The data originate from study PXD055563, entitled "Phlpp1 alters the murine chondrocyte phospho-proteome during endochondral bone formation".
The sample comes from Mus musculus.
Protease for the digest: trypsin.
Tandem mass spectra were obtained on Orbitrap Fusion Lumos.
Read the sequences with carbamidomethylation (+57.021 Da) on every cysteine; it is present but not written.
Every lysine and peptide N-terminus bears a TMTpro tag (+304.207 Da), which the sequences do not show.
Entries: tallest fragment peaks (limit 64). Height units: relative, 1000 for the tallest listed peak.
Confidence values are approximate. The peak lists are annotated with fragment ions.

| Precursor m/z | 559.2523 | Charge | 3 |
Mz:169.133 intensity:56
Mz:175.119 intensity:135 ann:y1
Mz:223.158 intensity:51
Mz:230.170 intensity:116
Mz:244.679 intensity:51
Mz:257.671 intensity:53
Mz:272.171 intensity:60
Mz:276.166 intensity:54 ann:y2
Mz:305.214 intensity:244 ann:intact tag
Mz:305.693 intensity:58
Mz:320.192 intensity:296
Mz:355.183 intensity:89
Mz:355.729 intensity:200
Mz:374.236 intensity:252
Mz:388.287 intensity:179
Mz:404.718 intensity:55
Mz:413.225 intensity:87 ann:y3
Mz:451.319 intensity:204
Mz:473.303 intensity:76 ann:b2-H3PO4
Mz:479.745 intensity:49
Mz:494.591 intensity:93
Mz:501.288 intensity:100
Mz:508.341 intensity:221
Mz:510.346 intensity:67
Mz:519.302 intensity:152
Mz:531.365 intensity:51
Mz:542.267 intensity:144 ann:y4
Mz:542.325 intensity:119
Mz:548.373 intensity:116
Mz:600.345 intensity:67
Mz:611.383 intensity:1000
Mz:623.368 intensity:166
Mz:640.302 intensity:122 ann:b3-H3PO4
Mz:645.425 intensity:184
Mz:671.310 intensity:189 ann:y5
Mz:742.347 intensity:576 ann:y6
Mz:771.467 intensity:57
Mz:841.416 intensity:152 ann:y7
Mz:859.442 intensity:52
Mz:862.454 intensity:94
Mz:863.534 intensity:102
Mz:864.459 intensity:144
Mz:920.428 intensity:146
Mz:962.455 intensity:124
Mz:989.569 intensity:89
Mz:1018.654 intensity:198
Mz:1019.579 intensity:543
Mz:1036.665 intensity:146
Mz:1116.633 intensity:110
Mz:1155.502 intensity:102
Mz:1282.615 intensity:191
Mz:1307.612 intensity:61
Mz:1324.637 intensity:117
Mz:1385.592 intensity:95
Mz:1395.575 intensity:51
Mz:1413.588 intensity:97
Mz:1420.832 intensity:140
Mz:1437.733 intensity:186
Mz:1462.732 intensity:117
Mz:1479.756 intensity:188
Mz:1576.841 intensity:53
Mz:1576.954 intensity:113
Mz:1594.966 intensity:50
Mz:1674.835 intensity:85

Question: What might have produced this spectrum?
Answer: S(+79.97)VS(+79.97)PVAEEHTR (very strong)

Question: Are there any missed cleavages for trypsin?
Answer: The peptide contains none.

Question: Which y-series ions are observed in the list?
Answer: y1, y2, y3, y4, y5, y6 and y7.

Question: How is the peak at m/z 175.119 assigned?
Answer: Ion y1 is the peak at m/z 175.119: the last residue (R), charge 1+.

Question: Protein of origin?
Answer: PHD and RING finger domain-containing protein 1 (Phrf1, A6H619), residues 1043 to 1053.